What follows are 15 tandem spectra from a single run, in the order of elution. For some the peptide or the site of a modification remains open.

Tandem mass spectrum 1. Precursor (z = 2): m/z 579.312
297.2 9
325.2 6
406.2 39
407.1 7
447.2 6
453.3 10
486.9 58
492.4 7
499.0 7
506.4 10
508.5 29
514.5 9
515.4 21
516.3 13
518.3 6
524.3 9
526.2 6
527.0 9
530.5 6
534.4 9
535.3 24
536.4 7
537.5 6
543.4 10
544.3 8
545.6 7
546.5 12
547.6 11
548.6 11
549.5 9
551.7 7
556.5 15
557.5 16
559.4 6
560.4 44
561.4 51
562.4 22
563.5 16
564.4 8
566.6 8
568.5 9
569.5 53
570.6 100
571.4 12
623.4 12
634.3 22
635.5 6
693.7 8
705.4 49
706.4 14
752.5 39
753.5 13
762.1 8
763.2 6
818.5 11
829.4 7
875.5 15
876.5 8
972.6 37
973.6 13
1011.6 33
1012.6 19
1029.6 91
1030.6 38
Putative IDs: {"KGPGLAVQ(deam)SGDK": "99%"}
Share of listed intensity explained: 59%
Interpreted peaks:
- y4, 406.2
- y4 13C, 407.1
- b5, 453.3
- y10(2+), 486.9
- y11(2+), 515.4
- y5-NH3, 518.3
- b6, 524.3
- y5, 535.3
- y5 13C, 536.4
- prec-H2O(2+), 570.6
- b7, 623.4
- y6, 634.3
- y6 13C, 635.5
- y7, 705.4
- y7 13C, 706.4
- b8, 752.5
- b8 13C, 753.5
- y8, 818.5
- y9, 875.5
- y9 13C, 876.5
- y10, 972.6
- y10 13C, 973.6
- b11, 1011.6
- b11 13C, 1012.6
- y11, 1029.6
- y11 13C, 1030.6

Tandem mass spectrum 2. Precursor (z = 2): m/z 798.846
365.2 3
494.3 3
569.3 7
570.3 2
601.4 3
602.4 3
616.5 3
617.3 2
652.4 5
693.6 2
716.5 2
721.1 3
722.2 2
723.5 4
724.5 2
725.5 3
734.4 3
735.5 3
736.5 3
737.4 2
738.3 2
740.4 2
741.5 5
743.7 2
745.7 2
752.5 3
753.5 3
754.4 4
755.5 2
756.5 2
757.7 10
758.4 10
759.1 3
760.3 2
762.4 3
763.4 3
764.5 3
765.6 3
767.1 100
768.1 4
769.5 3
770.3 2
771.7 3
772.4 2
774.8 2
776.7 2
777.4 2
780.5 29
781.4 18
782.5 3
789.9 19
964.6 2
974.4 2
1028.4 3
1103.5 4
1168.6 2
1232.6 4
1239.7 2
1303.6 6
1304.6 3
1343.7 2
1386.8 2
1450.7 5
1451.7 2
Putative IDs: {"RPAEDM(ox)EEEQ(deam)AFK": "99%"}
Share of listed intensity explained: 19%
Interpreted peaks:
- y3, 365.2
- y4, 494.3
- b5, 569.3
- b5 13C, 570.3
- y6-H2O, 734.4
- y6, 752.5
- prec-H2O(2+), 789.9
- b8, 974.4
- b9, 1103.5
- b10, 1232.6
- b11, 1303.6
- b11 13C, 1304.6
- b12, 1450.7
- b12 13C, 1451.7

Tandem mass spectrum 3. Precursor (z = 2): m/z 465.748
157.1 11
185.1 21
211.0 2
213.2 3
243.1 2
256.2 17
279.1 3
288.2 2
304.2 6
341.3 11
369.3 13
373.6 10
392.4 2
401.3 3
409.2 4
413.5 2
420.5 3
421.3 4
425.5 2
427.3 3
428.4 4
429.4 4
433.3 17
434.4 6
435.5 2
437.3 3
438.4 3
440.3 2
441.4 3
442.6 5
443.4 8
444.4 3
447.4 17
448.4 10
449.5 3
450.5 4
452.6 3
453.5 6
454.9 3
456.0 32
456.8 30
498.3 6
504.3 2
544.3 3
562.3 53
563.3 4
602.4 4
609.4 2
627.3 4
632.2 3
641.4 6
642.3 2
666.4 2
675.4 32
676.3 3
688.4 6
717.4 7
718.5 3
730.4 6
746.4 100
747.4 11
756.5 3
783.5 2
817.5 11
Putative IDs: {"LAALEEQ(deam)R": "99%"}
Share of listed intensity explained: 61%
Interpreted peaks:
- a2 or y1-H2O, 157.1
- b2, 185.1
- b3, 256.2
- y2, 304.2
- a4, 341.3
- b4, 369.3
- y6(2+), 373.6
- y3, 433.3
- y3 13C, 434.4
- b5, 498.3
- y4-H2O, 544.3
- y4, 562.3
- y4 13C, 563.3
- b6-H2O, 609.4
- b6, 627.3
- y5, 675.4
- y5 13C, 676.3
- y6, 746.4
- y6 13C, 747.4
- b7, 756.5
- y7, 817.5

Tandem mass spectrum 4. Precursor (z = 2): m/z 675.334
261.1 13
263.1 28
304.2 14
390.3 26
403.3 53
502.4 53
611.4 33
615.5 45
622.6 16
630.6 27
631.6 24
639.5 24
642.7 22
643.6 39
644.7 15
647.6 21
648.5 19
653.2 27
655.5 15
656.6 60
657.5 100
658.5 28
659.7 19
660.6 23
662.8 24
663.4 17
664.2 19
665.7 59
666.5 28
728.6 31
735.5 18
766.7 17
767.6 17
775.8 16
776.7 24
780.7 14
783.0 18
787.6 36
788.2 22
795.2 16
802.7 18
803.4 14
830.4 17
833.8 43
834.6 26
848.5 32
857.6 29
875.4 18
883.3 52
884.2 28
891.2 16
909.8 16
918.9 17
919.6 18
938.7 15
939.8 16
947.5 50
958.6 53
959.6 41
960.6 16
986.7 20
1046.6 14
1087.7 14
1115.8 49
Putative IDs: {"SM(ox)EEQ(deam)LLVVER": "99%"}
Share of listed intensity explained: 24%
Interpreted peaks:
- y2, 304.2
- y3, 403.3
- y4, 502.4
- y5, 615.5
- y6, 728.6
- b6, 735.5
- b7-H2O, 830.4
- b7, 848.5
- y7, 857.6
- b8, 947.5
- y8, 986.7
- b9, 1046.6
- y9, 1115.8

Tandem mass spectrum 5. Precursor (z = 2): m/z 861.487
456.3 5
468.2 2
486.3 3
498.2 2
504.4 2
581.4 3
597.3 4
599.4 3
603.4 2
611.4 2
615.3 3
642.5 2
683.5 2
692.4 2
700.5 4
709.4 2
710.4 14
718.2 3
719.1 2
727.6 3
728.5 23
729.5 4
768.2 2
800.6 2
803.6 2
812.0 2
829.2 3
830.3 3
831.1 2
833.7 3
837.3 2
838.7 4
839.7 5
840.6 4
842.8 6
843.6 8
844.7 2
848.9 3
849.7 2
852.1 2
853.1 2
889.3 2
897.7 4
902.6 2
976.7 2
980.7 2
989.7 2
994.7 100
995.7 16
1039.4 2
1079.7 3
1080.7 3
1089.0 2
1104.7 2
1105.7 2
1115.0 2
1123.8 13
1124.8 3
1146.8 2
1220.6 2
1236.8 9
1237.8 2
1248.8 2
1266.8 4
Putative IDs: {"LTGDVLQ(deam)PPGTSVPIVK": "90%"}
Share of listed intensity explained: 66%
Interpreted peaks:
- y4, 456.3
- b5, 486.3
- b6-H2O, 581.4
- b6, 599.4
- y6, 642.5
- a7, 700.5
- b7-H2O, 710.4
- b7, 728.5
- b7 13C, 729.5
- y9, 897.7
- y10-H2O, 976.7
- y10, 994.7
- y10 13C, 995.7
- b11, 1080.7
- y11, 1123.8
- y11 13C, 1124.8
- y12, 1236.8
- y12 13C, 1237.8
- b13, 1266.8

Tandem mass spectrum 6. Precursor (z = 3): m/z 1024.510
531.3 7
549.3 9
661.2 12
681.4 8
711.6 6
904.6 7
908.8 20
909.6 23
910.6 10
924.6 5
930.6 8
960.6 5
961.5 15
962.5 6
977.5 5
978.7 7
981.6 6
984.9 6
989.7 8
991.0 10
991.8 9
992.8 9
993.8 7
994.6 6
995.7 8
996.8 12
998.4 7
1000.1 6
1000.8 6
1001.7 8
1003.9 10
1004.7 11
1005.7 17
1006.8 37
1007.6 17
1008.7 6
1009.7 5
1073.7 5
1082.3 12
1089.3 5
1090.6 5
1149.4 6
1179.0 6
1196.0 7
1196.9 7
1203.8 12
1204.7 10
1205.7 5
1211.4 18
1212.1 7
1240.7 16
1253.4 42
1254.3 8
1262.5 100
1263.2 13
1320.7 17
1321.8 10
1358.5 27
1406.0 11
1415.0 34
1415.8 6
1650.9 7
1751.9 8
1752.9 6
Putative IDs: {"FSNSIPQSQ(deam)TGNSETATPTNVDLPQVIPK": "30%", "FSNSIPQSQTGN(deam)SETATPTNVDLPQVIPK": "25%", "FSNSIPQ(deam)SQTGNSETATPTNVDLPQVIPK": "20%"}
Too few site-determining ions to place the modification firmly.
Interpreted peaks for the leading candidate:
- b5-H2O, 531.3
- b5, 549.3
- y12(2+), 661.2
- y6, 681.4
- y13(2+), 711.6
- y8, 909.6
- y8 13C, 910.6
- y19(2+), 991.0
- b21(2+), 1082.3
- b23(2+), 1196.0
- b12 or y24(2+), 1262.5
- y12, 1320.7
- y12 13C, 1321.8
- b26(2+), 1358.5
- b27-H2O(2+), 1406.0
- b27(2+), 1415.0
- b17, 1751.9
- b17 13C, 1752.9

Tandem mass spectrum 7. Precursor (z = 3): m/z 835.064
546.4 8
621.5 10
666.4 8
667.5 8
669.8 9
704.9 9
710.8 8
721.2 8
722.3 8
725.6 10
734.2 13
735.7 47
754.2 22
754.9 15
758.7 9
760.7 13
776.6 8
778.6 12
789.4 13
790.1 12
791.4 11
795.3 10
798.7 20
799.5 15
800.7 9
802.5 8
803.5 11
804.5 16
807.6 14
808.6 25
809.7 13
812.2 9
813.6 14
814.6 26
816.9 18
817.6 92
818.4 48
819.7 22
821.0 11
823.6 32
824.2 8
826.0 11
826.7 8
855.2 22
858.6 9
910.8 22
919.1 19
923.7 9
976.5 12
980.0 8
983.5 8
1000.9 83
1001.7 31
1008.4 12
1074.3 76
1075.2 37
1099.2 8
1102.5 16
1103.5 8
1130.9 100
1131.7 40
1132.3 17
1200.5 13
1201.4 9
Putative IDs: {"NELM(ox)YQLEQDHDLQ(deam)AILQER": "60%", "NELM(ox)YQLEQDHDLQAILQ(deam)ER": "30%"}
Too few site-determining ions to place the modification firmly.
Interpreted peaks for the leading candidate:
- y11(2+), 669.8
- b6, 795.3
- y13(2+), 798.7
- b13(2+), 823.6
- y14(2+), 855.2
- y7, 858.6
- y15(2+), 919.1
- b15(2+), 923.7
- b16(2+), 980.0
- y16(2+), 1000.9
- y17(2+), 1074.3
- y18(2+), 1130.9

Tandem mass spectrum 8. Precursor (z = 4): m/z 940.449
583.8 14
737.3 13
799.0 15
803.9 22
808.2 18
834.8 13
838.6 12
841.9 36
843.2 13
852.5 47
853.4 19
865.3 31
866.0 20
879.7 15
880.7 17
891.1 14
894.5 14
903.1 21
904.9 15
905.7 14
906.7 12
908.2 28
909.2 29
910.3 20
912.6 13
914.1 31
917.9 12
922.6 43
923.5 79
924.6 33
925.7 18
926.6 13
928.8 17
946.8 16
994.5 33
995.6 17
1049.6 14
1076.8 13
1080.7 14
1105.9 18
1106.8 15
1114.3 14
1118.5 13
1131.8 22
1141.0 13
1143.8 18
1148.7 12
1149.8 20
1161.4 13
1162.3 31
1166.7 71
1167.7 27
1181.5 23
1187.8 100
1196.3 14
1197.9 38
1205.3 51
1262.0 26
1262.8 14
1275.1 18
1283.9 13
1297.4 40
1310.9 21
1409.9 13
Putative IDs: {"AQPLEDLASFQELSQTPGHTEELAN(deam)GAADSFTSAPK": "40%", "AQPLEDLASFQELSQ(deam)TPGHTEELANGAADSFTSAPK": "15%", "AQPLEDLASFQ(deam)ELSQTPGHTEELANGAADSFTSAPK": "10%", "AQPLEDLASFQELSQTPGHTEELANGAADSFTSAPK picked at isotope +1": "10%"}
Interpreted peaks for the leading candidate:
- y7, 737.3
- b8, 838.6
- y8, 852.5
- y8 13C, 853.4
- y9, 923.5
- y9 13C, 924.6
- y10, 994.5
- y10 13C, 995.6
- b21-H2O(2+), 1131.8
- b21(2+), 1141.0
- y12, 1166.7
- y12 13C, 1167.7
- b22-H2O(2+), 1196.3
- b22(2+), 1205.3
- b23(2+), 1262.0
- b24(2+), 1297.4

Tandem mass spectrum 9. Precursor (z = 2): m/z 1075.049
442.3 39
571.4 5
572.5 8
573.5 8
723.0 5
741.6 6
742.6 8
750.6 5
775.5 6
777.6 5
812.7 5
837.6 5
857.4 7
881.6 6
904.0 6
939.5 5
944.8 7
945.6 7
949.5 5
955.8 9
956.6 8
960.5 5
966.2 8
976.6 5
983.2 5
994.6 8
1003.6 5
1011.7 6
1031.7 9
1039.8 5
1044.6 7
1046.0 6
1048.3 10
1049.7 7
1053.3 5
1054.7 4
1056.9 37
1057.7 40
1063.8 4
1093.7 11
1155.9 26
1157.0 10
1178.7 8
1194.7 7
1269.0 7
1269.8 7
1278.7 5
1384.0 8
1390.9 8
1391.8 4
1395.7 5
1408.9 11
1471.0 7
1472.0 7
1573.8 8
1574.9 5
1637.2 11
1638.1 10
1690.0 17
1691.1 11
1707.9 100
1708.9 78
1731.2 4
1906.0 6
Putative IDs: {"AQ(deam)LSDYSDIVTTLDLAPPTK": "90%"}
Share of listed intensity explained: 63%
Interpreted peaks:
- y4, 442.3
- y7, 741.6
- y8-NH3, 837.6
- b8, 881.6
- y9, 955.8
- y18-H2O(2+), 966.2
- b9-H2O, 976.6
- b9, 994.6
- y10, 1056.9
- b10, 1093.7
- y11, 1155.9
- y11 13C, 1157.0
- b11, 1194.7
- y12, 1269.0
- y12 13C, 1269.8
- b12-NH3, 1278.7
- y13, 1384.0
- b13-H2O, 1390.9
- b13, 1408.9
- y14, 1471.0
- y14 13C, 1472.0
- b15, 1637.2
- b15 13C, 1638.1
- b16-H2O, 1690.0
- b16, 1707.9
- b16 13C, 1708.9
- y16-H2O, 1731.2

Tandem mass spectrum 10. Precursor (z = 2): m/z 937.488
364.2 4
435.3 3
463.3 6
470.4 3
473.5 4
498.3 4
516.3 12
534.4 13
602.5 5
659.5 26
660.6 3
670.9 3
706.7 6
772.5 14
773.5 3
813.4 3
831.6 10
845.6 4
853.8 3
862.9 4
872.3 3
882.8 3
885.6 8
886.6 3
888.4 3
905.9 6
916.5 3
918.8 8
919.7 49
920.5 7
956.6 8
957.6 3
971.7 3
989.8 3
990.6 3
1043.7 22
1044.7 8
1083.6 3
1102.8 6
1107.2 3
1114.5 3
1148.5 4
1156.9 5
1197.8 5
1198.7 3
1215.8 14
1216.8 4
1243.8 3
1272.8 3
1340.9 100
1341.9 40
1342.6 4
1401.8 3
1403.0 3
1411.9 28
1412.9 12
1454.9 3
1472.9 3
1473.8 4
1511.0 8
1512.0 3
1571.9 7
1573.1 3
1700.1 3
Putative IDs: {"M(ox)SQ(deam)VAPSLSALIGEAVGAR": "95%"}
Share of listed intensity explained: 75%
Interpreted peaks:
- b3, 364.2
- a4, 435.3
- b4, 463.3
- y5, 473.5
- b5-H2O, 516.3
- b5, 534.4
- y6, 602.5
- y7, 659.5
- y7 13C, 660.6
- y8, 772.5
- y8 13C, 773.5
- b8-H2O, 813.4
- b8, 831.6
- y9, 885.6
- y9 13C, 886.6
- y10, 956.6
- y10 13C, 957.6
- b10-H2O, 971.7
- y11, 1043.7
- y11 13C, 1044.7
- b11, 1102.8
- y12, 1156.9
- b12-H2O, 1197.8
- b12, 1215.8
- b12 13C, 1216.8
- y13, 1243.8
- b13, 1272.8
- y14, 1340.9
- y14 13C, 1341.9
- b14, 1401.8
- b14 13C, 1403.0
- y15, 1411.9
- y15 13C, 1412.9
- b15-H2O, 1454.9
- b15, 1472.9
- y16, 1511.0
- y16 13C, 1512.0
- b16, 1571.9
- b16 13C, 1573.1
- b18, 1700.1

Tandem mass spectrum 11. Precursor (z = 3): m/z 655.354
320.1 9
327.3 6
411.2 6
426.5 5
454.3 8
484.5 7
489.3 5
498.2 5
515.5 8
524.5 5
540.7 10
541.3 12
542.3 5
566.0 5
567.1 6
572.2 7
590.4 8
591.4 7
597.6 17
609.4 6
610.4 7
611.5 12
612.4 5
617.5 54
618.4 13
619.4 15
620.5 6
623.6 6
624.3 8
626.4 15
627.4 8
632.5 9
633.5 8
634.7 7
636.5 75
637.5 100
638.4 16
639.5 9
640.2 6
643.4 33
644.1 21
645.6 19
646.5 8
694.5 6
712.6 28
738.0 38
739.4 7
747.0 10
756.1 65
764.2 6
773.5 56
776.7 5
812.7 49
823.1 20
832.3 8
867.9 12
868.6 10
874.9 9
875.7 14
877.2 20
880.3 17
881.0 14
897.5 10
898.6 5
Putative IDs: {"NPELSTQ(deam)LIDIIHTAAAR": "95%"}
Share of listed intensity explained: 31%
Interpreted peaks:
- b4, 454.3
- y9(2+), 484.5
- y5, 489.3
- y10(2+), 540.7
- b5, 541.3
- b5 13C, 542.3
- y11(2+), 597.6
- y17(3+), 617.5
- b6-H2O, 624.3
- y6, 626.4
- y6 13C, 627.4
- y13(2+), 712.6
- y7, 739.4
- y14(2+), 756.1
- y15(2+), 812.7
- y16(2+), 877.2

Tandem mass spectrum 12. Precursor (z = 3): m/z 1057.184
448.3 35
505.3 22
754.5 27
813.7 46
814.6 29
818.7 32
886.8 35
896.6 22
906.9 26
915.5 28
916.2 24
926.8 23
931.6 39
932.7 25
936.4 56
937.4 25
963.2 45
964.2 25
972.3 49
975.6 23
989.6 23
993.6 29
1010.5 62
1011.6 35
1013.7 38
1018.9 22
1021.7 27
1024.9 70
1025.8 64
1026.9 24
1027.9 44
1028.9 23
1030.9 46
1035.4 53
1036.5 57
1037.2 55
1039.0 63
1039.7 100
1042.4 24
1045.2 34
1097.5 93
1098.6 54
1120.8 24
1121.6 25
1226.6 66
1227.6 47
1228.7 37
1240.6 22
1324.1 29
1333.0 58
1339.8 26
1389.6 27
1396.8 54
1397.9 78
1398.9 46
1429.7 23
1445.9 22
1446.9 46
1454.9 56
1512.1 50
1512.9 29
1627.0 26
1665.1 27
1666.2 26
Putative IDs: {"GKEDLQTNSFPVLLTQ(deam)GLESNDFEMLNK picked at isotope +1": "60%", "GKEDLQTN(deam)SFPVLLTQGLESNDFEMLNK picked at isotope +1": "20%"}
Interpreted peaks for the leading candidate:
- y4, 505.3
- b7-H2O or y13-H2O(2+), 754.5
- b15-H2O(2+) or y14(2+), 813.7
- y7, 896.6
- b17-H2O(2+) or b17-NH3(2+), 906.9
- b17(2+), 915.5
- y16(2+), 926.8
- b18(2+), 972.3
- y8, 1010.5
- y8 13C, 1011.6
- y18(2+), 1024.9
- b19(2+), 1036.5
- y9, 1097.5
- b10, 1120.8
- y10, 1226.6
- y10 13C, 1227.6
- b24-H2O(2+) or b24-NH3(2+), 1324.1
- b24(2+), 1333.0
- y11, 1339.8
- b25-H2O(2+) or b25-NH3(2+), 1389.6
- y12, 1396.8
- b13, 1429.7
- b26-H2O(2+), 1445.9
- b26(2+), 1454.9
- b27(2+), 1512.1
- y14 or b15-NH3, 1627.0

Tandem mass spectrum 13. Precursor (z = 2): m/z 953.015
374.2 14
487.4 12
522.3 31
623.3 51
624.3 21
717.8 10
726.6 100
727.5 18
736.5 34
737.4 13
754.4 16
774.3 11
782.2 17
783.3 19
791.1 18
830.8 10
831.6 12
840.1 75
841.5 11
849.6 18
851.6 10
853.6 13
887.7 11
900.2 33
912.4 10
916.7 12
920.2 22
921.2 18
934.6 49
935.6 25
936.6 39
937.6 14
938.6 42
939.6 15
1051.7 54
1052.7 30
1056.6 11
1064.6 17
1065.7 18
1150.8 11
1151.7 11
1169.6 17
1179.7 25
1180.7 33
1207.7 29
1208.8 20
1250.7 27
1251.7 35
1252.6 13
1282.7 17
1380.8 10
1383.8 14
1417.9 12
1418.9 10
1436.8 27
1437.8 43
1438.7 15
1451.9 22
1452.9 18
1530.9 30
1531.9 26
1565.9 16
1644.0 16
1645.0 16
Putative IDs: {"LLLQ(deam)GEADQSLLTFIDK": "55%", "LLLQGEADQ(deam)SLLTFIDK": "5%"}
Too few site-determining ions to place the modification firmly.
Interpreted peaks for the leading candidate:
- y4, 522.3
- y5, 623.3
- y5 13C, 624.3
- b7, 726.6
- b7 13C, 727.5
- y6, 736.5
- y6 13C, 737.4
- y7-H2O, 831.6
- y15(2+), 840.1
- b8, 841.5
- y7, 849.6
- y8, 936.6
- y8 13C, 937.6
- b10, 1056.6
- y9, 1064.6
- b11, 1169.6
- y10, 1179.7
- y11, 1250.7
- b12, 1282.7
- b13, 1383.8
- y13, 1436.8
- b14, 1530.9
- b14 13C, 1531.9
- y14, 1565.9
- b15, 1644.0
- b15 13C, 1645.0

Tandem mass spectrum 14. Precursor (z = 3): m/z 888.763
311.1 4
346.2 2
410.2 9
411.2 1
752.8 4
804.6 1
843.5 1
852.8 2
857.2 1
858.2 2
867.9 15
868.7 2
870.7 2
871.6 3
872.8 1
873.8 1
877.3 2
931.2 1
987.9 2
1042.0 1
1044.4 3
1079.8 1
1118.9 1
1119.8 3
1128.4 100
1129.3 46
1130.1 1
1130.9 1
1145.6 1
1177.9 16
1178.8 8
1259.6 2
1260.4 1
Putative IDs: {"M(ox)YVPALIFGQ(deam)LLTSSNYDDDEKK": "45%", "M(ox)YVPALIFGQLLTSSN(deam)YDDDEKK": "35%"}
Too few site-determining ions to place the modification firmly.
Interpreted peaks for the leading candidate:
- b2, 311.1
- b6(2+), 346.2
- b3, 410.2
- b3 13C, 411.2
- y20(3+), 752.8
- b16-H2O(2+), 867.9
- b16(2+), 877.3
- y17(2+), 987.9
- y18(2+), 1044.4
- y20(2+), 1128.4
- y21(2+), 1177.9

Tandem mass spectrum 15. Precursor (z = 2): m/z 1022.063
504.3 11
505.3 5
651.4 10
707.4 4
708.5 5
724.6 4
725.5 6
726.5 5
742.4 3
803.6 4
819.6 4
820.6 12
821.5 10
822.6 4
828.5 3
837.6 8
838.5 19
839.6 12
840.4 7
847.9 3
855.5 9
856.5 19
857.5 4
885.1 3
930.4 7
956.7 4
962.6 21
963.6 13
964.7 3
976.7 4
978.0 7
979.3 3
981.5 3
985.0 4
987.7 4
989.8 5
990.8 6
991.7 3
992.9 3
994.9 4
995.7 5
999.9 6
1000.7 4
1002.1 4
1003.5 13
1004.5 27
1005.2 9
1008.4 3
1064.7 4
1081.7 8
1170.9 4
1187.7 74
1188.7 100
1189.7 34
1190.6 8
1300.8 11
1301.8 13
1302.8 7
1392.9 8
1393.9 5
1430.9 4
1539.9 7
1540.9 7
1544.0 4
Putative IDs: {"ALLTTNQLPQ(deam)PDVFPLFK": "70%", "ALLTTNQ(deam)LPQPDVFPLFK": "10%", "ALLTTN(deam)QLPQPDVFPLFK": "5%"}
Too few site-determining ions to place the modification firmly.
Interpreted peaks for the leading candidate:
- y4, 504.3
- y5, 651.4
- b7-H2O, 724.6
- b7-NH3, 725.5
- b7, 742.4
- b8-H2O, 837.6
- b8-NH3, 838.5
- b8-NH3 13C, 839.6
- b8, 855.5
- y8, 962.6
- y8 13C, 963.6
- b10-NH3, 1064.7
- b10, 1081.7
- y10, 1188.7
- y10 13C, 1189.7
- y11, 1301.8
- y11 13C, 1302.8
- b13, 1392.9
- b13 13C, 1393.9
- b14, 1539.9
- b14 13C, 1540.9
- y13, 1544.0

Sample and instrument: The specimen is from Homo sapiens. CARPID: dCasRx-guided biotin ligase labelling of lncRNA-proximal proteins in HEK293T cells, streptavidin enrichment of biotinylated proteins, digestion and quantitative LC-MS/MS. Sample conditions: strain: HEK293T; material: cells; treatment: bait: MALAT1-targeting guide RNA; method: CARPID proximity labelling, LC-MS/MS. Digestion enzyme: trypsin. Low-resolution MS/MS; allow 0.5 m/z on fragment masses.